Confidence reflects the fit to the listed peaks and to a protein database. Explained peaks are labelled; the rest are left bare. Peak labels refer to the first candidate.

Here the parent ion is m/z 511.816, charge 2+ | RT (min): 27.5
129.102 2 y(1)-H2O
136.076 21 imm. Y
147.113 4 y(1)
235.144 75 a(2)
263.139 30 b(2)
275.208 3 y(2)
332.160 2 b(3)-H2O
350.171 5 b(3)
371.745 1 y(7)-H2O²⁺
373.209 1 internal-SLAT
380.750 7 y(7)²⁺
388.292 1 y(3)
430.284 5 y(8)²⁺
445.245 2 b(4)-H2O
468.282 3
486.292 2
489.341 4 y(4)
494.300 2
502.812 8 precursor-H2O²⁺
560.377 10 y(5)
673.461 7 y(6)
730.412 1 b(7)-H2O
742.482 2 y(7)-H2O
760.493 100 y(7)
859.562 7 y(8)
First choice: YVSLATLKK (0.99)
PTMs: none | Elemental formula: C48H83N11O13 | Monoisotopic mass: 1021.6172 Da | Bond coverage: 8 of 8 | Measured neutral mass: 1021.617 Da

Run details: Sample conditions: run type: standard. Fragment ions were generated by HCD. Source: synthetic peptides.